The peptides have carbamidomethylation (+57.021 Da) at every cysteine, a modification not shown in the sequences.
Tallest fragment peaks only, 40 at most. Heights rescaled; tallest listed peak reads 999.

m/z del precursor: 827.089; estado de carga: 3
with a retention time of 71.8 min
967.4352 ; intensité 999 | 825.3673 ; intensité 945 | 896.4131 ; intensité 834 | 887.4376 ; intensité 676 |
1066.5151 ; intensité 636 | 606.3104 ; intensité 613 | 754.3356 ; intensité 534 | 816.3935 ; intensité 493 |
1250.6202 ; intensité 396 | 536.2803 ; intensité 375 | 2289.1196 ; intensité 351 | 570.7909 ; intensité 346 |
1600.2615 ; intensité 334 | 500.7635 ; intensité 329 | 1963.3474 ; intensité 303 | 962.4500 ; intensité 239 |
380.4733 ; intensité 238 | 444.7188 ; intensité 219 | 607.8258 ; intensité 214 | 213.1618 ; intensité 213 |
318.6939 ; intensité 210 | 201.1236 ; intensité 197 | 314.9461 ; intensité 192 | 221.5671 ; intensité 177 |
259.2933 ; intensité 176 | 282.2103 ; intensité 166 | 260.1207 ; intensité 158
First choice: ALAM(ox)GADAVAIASAALVAAACQQYR (0.90)
Chemical formula: C105H175N31O34S2
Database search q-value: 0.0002
Source protein: Rubredoxin (ANACAC_02742, B0MGM4)
Residues: 362-386
Observed mass: 2478.245 Da
Peak identities:
967.4352 ; intensité 999 y8 | 825.3673 ; intensité 945 y6 | 896.4131 ; intensité 834 y7 | 887.4376 ; intensité 676 b10 |
1066.5151 ; intensité 636 y9 | 606.3104 ; intensité 613 none | 754.3356 ; intensité 534 y5 | 816.3935 ; intensité 493 b9 |
1250.6202 ; intensité 396 y11 | 536.2803 ; intensité 375 none | 2289.1196 ; intensité 351 none | 570.7909 ; intensité 346 none |
1600.2615 ; intensité 334 none | 500.7635 ; intensité 329 none | 1963.3474 ; intensité 303 none | 962.4500 ; intensité 239 none |
380.4733 ; intensité 238 none | 444.7188 ; intensité 219 none | 607.8258 ; intensité 214 none | 213.1618 ; intensité 213 int. LV |
318.6939 ; intensité 210 none | 201.1236 ; intensité 197 none | 314.9461 ; intensité 192 none | 221.5671 ; intensité 177 none |
259.2933 ; intensité 176 none | 282.2103 ; intensité 166 none | 260.1207 ; intensité 158 none

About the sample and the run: Species in the dataset: Anaerostipes caccae and Pseudoramibacter alactolyticus. The proteins had been digested by trypsin. The fragmentation method was HCD, and the measurements were made on Q Exactive.